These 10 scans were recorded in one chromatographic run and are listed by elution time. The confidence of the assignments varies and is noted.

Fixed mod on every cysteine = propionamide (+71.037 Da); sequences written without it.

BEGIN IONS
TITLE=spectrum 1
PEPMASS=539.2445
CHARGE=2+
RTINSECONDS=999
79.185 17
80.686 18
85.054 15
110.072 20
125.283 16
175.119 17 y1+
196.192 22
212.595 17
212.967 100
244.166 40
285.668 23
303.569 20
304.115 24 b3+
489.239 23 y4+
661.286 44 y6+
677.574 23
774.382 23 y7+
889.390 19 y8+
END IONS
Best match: TSDLGDANER - 0.99

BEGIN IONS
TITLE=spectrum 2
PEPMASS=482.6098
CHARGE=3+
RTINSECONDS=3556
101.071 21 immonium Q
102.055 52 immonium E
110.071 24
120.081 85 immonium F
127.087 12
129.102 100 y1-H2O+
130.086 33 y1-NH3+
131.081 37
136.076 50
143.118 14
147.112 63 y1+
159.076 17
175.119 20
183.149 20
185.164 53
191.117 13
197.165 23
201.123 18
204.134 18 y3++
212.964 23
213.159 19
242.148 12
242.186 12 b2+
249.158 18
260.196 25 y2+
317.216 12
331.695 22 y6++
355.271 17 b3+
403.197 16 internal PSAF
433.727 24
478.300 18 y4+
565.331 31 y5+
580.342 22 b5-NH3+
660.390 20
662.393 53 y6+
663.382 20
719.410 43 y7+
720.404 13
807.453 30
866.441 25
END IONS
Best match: KILQNEGPSAFLK as its M+1 isotope - 0.99

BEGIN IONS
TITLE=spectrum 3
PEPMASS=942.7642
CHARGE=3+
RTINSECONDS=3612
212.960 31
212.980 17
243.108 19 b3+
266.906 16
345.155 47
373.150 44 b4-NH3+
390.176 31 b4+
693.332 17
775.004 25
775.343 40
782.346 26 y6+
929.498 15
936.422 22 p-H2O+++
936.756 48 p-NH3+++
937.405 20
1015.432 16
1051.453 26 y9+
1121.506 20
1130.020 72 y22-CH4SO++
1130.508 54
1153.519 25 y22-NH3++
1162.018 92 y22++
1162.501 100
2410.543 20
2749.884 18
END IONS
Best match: QGGFLPGGGSLHSPM(+15.99)TPHGPDANCFEK as its M+1 isotope - 0.40; QGGFLP(+15.99)GGGSLHSPMTPHGPDANCFEK as its M+1 isotope - 0.10; none of these - 0.50

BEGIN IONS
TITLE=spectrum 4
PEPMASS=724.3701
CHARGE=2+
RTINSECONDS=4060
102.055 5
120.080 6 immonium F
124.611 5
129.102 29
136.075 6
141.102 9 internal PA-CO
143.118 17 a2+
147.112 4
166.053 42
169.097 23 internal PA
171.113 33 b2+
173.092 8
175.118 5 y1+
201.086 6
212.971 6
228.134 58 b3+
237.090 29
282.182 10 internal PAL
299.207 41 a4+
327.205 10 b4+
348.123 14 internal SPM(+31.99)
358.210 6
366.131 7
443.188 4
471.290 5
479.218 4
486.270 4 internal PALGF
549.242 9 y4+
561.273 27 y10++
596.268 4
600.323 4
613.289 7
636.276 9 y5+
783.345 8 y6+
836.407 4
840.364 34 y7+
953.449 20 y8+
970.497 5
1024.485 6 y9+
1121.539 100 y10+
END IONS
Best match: AVGVPALGFSPM(+31.99)NR - 0.85; none of these - 0.15

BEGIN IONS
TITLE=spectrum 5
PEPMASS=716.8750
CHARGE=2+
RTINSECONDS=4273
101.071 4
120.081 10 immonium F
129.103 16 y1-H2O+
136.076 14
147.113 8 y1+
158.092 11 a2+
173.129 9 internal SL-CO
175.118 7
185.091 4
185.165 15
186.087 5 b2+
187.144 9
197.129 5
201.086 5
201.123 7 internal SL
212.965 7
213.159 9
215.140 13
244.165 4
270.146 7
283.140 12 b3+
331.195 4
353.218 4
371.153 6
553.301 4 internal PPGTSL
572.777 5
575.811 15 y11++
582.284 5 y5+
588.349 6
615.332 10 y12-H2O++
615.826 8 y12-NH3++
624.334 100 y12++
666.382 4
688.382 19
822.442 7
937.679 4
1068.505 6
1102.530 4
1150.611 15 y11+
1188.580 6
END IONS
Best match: NAPPGTSLISFSNK - 0.75; none of these - 0.25

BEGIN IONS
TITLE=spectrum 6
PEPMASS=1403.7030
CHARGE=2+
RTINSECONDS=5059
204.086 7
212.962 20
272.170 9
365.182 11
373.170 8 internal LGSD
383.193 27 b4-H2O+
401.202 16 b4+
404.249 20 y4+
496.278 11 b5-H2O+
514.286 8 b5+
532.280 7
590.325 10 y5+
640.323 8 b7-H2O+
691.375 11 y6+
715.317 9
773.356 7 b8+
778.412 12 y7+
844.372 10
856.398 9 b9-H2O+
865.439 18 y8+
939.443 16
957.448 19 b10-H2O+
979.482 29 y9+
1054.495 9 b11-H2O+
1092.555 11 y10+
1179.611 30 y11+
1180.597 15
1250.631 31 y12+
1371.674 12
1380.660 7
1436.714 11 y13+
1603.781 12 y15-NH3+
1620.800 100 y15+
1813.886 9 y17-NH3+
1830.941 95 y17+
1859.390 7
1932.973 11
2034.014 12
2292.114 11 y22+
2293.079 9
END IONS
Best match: ELSALGSDTTPLPSWASLNSSTWGSLK as its M+1 isotope - 0.99

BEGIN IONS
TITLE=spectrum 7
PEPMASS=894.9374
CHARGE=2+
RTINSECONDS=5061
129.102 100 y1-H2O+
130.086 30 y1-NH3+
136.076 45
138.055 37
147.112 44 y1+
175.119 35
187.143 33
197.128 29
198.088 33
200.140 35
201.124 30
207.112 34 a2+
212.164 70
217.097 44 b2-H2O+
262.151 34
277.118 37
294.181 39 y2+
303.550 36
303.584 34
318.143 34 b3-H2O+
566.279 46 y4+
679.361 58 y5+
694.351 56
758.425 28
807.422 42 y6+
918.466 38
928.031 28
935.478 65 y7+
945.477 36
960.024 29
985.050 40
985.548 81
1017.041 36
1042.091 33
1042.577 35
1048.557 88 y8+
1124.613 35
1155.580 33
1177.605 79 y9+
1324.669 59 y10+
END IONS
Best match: FSTEFELQQLEE(+14.02)FK - 0.45; FSTEFELQQLE(+14.02)EFK - 0.45

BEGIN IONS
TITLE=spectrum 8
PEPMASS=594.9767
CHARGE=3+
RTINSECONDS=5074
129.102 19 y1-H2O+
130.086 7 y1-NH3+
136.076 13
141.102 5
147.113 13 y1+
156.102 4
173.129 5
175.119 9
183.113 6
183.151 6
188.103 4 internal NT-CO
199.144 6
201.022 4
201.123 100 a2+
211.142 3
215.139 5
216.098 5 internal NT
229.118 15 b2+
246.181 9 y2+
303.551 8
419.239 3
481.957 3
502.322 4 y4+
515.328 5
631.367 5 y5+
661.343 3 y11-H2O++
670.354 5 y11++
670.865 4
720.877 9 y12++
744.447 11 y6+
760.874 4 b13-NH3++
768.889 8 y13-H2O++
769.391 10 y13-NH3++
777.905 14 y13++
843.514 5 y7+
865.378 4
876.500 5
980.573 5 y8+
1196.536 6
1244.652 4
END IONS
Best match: DINTTEEHVLEE(+14.02)IVK - 0.80; DINTTEEHVLE(+14.02)EIVK - 0.05

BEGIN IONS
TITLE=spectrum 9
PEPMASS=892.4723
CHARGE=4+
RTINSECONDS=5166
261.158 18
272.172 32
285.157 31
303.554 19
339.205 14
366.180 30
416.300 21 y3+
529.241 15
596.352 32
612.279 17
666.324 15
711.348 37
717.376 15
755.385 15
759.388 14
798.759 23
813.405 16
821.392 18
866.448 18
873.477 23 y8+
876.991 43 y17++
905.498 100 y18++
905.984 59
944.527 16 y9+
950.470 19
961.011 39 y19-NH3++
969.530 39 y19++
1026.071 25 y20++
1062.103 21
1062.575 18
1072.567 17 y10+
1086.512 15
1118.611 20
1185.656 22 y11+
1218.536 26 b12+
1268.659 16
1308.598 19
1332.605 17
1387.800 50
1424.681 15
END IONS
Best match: GSDVALEVM(+15.99)DNALLALQGPTAAQVLQAGVADDLRK as its M+1 isotope - 0.90

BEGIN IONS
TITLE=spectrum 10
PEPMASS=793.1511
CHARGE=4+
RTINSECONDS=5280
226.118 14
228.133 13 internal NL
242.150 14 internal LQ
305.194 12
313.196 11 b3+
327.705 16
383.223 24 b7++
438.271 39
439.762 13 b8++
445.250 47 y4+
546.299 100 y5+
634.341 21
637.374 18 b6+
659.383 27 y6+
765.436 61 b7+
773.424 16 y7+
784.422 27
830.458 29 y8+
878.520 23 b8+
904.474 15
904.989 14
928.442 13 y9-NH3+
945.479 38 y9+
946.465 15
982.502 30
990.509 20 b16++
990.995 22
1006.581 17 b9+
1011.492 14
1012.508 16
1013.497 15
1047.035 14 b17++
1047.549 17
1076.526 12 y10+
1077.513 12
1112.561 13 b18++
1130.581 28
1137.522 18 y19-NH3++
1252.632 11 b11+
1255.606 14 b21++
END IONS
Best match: VGRPNLQLQMDLFHW(+15.99)QIMDGNLTGNVR as its M+1 isotope - 0.45; VGRPNLQLQM(+15.99)DLFHWQIMDGNLTGNVR as its M+1 isotope - 0.25; VGRPNLQLQMDLFH(+15.99)WQIMDGNLTGNVR as its M+1 isotope - 0.15; VGRPNLQLQMDLFHWQIM(+15.99)DGNLTGNVR as its M+1 isotope - 0.10

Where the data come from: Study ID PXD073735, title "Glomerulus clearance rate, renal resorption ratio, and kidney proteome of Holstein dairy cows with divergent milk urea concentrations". The biological material was derived from Bos taurus. Enzymatic digestion was performed using trypsin. MS/MS acquired on Q Exactive HF.